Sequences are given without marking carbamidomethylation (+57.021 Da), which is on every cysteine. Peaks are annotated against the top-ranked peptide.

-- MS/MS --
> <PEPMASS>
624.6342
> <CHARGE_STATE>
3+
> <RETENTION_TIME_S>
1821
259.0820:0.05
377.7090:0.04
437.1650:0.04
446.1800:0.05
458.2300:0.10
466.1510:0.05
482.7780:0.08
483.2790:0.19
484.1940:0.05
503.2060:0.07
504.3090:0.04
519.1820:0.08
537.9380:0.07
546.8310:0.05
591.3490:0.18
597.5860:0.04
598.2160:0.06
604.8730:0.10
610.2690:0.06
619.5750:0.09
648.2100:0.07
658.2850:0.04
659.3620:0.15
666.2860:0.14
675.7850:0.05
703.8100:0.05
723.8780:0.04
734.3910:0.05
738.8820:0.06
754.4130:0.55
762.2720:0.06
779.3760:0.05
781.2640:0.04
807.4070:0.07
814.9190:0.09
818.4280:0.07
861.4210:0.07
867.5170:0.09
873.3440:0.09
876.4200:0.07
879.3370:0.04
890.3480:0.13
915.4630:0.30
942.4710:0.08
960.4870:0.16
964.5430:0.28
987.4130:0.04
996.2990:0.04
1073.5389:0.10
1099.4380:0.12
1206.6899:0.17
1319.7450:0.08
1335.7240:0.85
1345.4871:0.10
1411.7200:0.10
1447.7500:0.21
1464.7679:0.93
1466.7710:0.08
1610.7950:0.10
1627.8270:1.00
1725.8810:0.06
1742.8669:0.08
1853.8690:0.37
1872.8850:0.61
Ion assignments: 377.7090 [y6++], 482.7780 [y8++], 503.2060 [b8++], 546.8310 [y9++], 591.3490 [y5], 648.2100 [b5-H2O], 659.3620 [y11-H2O++], 675.7850 [b11-H2O++], 723.8780 [y12-H2O++], 754.4130 [y6], 890.3480 [b7-H2O], 964.5430 [y8], 1206.6899 [y10], 1335.7240 [y11], 1447.7500 [y12-NH3], 1464.7679 [y12], 1610.7950 [y13-NH3], 1627.8270 [y13], 1742.8669 [y14]
Interpretation: EDYEENKPIYSMIIK
Confidence in the match: almost certain
Next best: none found
Modified residues: none
Monoisotopic mass: 1870.9023 Da
Precursor error: -11.5 ppm
Bonds covered: 10 of 14
Protein match: Importin N-terminal domain-containing protein (PDIGIT_LOCUS5063, A0A9W4XKM9)
Location: 1019-1033
Protein's organism: Periconia digitata
Precursor neutral mass: 1870.881 Da
Residues the ladder does not order: S11-K15

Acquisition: Species: Periconia digitata. Sample conditions: strain: Y3 (CNCM I-4278); material: mycelium. Cleaved with trypsin. Which instrument? timsTOF Pro.